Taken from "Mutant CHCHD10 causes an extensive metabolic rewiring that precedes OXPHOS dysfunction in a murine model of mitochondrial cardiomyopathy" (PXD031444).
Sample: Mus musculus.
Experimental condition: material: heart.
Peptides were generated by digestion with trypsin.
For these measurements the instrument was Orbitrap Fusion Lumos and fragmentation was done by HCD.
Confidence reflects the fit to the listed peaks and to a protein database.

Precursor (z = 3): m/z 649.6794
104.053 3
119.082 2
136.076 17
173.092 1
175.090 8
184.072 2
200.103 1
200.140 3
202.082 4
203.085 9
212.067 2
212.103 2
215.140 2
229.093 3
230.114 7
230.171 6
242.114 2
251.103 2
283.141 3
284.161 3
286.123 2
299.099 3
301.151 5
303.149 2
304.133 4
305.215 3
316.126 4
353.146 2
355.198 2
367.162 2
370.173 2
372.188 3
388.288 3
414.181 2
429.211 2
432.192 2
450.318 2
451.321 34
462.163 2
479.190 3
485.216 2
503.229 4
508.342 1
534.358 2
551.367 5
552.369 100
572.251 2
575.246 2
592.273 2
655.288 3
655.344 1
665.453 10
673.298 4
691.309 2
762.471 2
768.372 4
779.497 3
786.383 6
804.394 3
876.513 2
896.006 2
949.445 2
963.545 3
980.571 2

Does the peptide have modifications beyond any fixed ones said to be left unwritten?
Yes. Modification entry: a TMTpro tag on K15.

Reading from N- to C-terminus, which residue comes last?
Lysine (K).

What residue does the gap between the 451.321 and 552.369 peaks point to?
That is a gap of 101.048, so it matches threonine (T) (residue mass 101.048).

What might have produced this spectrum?
MATQASTLYSNNITK[TMTpro] 0.99

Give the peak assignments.
- 104.053: immonium M
- 136.076: immonium Y
- 173.092: internal AT
- 175.090: a2+
- 184.072: internal SN-H2O
- 200.103: internal QA
- 202.082: internal SN
- 203.085: b2+
- 212.103: internal TQ-H2O
- 215.140: internal TL
- 229.093: internal NN
- 230.114: internal TQ
- 251.103: internal YS
- 283.141: internal ATQ-H2O
- 286.123: b3-H2O+
- 301.151: internal ATQ
- 304.133: b3+
- 305.215: cleaved tag
- 316.126: internal SNN
- 372.188: internal ATQA
- 414.181: b4-H2O+
- 429.211: internal SNNI
- 432.192: b4+
- 451.321: y1+
- 479.190: internal YSNN
- 485.216: b5-H2O+
- 503.229: b5+
- 534.358: y2-H2O+
- 552.369: y2+
- 572.251: b6-H2O+
- 665.453: y3+
- 673.298: b7-H2O+
- 691.309: b7+
- 762.471: y4-NH3+
- 779.497: y4+
- 786.383: b8-H2O+
- 804.394: b8+
- 876.513: y5-NH3+
- 949.445: b9-H2O+
- 963.545: y6-NH3+
- 980.571: y6+

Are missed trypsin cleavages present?
Count: 0.